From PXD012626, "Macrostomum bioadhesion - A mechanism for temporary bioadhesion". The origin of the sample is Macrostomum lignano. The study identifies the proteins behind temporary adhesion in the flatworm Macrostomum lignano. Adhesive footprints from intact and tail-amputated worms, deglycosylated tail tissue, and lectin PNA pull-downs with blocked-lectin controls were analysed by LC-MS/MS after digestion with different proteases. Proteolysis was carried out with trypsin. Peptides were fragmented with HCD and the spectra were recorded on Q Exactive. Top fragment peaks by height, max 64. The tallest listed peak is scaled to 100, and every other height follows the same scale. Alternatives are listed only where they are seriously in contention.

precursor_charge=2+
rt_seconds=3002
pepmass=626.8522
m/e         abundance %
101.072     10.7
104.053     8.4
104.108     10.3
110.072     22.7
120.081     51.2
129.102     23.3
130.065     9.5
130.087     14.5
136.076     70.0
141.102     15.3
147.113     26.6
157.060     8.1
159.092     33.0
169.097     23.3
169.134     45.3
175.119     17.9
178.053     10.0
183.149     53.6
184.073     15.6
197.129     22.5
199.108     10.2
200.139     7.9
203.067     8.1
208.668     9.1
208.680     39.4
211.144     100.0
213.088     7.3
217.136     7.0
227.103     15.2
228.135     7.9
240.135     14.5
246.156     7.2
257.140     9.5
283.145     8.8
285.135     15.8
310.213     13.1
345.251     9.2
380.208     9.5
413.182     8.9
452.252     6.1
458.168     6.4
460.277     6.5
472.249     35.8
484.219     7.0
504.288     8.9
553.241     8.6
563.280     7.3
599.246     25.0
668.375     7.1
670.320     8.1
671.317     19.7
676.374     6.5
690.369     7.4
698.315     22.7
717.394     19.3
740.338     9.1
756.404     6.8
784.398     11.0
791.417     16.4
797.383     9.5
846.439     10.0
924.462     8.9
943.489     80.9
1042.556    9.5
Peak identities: y1 +K 147.113, y3 +VV 345.251, y4 +D 460.277, y6 +WA 717.394, y7 +E 846.439, y8 +P 943.489, y8²⁺ 472.249, y9 +V 1042.556, b2 +LP 211.144, b3 +V 310.213, y1-H2O 129.102, y1-NH3 130.087, a2 183.149, internal-PEW 413.182, internal-PEWA 484.219, internal-PEWAD 599.246, internal-PEWADV 698.315, immonium W 159.092
Best match: LPVPEWADVVK [99%]
Formula: C60H93N13O16
Theoretical neutral mass: 1251.6863 Da
Mass error: +2.8 ppm
Likely co-fragmented peptide: HFLSEGLPAALC(cam)QSFAK (3+, m/z 625.99): b2 285.135, y4 452.252, b6 671.317, y6 740.338, b7 784.398, y8 924.462